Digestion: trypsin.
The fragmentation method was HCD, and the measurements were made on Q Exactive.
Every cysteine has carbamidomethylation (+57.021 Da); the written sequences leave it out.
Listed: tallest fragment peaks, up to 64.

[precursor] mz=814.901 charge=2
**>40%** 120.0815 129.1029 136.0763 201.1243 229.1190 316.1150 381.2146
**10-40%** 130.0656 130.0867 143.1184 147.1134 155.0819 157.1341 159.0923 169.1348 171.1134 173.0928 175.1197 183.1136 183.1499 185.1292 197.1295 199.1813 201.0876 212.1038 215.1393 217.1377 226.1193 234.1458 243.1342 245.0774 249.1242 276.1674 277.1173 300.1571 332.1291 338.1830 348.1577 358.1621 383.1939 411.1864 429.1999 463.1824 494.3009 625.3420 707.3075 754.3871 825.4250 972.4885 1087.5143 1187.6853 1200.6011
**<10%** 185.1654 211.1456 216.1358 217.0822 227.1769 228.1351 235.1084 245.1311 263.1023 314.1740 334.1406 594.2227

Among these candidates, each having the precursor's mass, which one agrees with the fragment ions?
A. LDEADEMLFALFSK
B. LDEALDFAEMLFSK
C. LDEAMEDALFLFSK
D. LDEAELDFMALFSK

B. How many b and y ions does each candidate match? 8 for A, 13 for B, 8 for C and 8 for D.

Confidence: confident, 99%
Fragment assignments: y1+ +K = 147.1134 | y2+ +S = 234.1458 | y3+ +F = 381.2146 | y4+ +L = 494.3009 | y5+ +M = 625.3420 | y6+ +E = 754.3871 | y7+ +A = 825.4250 | y8+ +F = 972.4885 | y9+ +D = 1087.5143 | y10+ +L = 1200.6011 | b2+ +LD = 229.1190 | b3+ +E = 358.1621 | b4+ +A = 429.1999 | y1-H2O+ = 129.1029 | y1-NH3+ = 130.0867 | y2-H2O+ = 216.1358 | b4-H2O+ = 411.1864 | a2+ = 201.1243 | int AL-CO = 157.1341 | int EA-CO = 173.0928 | int AL = 185.1292 | int EA = 201.0876 | int DE-CO = 217.0822 | int ML-CO = 217.1377 | int FS = 235.1084 | int DE = 245.0774 | int ML = 245.1311 | int DF = 263.1023 | int ALD = 300.1571 | int EAL = 314.1740 | int DEA = 316.1150 | int AEM = 332.1291 | int DFA = 334.1406 | int FAE = 348.1577 | int DFAE = 463.1824 | Imm-F = 120.0815